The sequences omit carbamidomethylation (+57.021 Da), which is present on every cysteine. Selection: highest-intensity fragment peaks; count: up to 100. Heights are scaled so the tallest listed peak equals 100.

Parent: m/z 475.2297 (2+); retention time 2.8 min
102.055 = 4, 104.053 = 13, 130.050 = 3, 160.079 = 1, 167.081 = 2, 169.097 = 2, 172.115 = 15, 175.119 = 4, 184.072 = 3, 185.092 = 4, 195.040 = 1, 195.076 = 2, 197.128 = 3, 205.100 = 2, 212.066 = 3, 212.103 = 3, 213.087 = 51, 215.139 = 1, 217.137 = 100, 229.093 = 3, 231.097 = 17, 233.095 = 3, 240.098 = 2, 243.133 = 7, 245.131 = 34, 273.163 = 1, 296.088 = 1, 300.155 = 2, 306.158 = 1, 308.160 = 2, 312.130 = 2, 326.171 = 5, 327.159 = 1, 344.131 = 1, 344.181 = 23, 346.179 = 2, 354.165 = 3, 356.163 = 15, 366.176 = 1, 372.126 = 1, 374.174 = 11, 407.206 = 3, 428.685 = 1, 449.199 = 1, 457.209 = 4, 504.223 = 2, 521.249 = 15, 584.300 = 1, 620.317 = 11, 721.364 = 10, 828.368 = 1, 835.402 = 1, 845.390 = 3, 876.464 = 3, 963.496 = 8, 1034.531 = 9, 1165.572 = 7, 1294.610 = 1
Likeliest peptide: NNTVNTMR - almost certain, 99%
Mods: none | Elemental formula: C36H64N14O14S | Calculated monoisotopic mass: 948.4447 Da | Explained intensity: 16% | Cleavages seen: 7 of 7 | Precursor neutral mass: 948.445 Da
Explained peaks:
immonium M: 104.05
y1: 175.12
b2-NH3: 212.07
b2: 229.09
y2: 306.16
b3-H2O: 312.13
y3: 407.21
y4-NH3: 504.22
y4: 521.25
y5: 620.32
y6: 721.36
y7: 835.40

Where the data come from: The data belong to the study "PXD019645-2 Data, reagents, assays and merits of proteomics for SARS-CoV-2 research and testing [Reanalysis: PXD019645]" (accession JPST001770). Digestion of the proteins employed trypsin. Mass spectrometer used: Orbitrap Fusion Lumos.